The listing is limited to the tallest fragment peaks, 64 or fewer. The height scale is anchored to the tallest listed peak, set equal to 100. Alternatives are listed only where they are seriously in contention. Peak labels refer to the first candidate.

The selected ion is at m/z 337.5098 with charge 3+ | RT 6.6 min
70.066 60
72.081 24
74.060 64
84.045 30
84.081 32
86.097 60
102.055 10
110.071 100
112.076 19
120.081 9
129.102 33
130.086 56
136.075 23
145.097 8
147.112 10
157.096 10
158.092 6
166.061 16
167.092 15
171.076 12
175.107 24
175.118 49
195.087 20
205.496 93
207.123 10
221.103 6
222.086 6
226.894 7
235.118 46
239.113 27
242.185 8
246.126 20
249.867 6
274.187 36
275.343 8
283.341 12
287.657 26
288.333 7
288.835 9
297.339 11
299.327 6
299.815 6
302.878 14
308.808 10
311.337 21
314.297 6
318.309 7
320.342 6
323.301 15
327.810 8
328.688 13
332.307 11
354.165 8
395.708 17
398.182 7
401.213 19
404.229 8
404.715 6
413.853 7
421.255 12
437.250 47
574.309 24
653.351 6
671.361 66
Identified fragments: 70.066 -> immonium P | 72.081 -> immonium V | 74.060 -> a1 | 110.071 -> immonium H | 120.081 -> immonium F | 158.092 -> y1-NH3 | 175.107 -> a2 | 175.118 -> y1 | 274.187 -> y2 | 287.657 -> y4^2+ | 398.182 -> internal PH[Oxidation]F | 404.229 -> y3-NH3 | 404.715 -> y6^2+ | 421.255 -> y3 | 574.309 -> y4 | 671.361 -> y5
Candidates:
* TTHPH[Oxidation]FVR | moderate

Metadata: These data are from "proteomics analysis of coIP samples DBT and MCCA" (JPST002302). Sampled organism(s): Mus musculus. Conditions of this sample: treatment: IgG control pull-down. Proteolysis was carried out with trypsin. How were the spectra acquired? On Q Exactive, using HCD.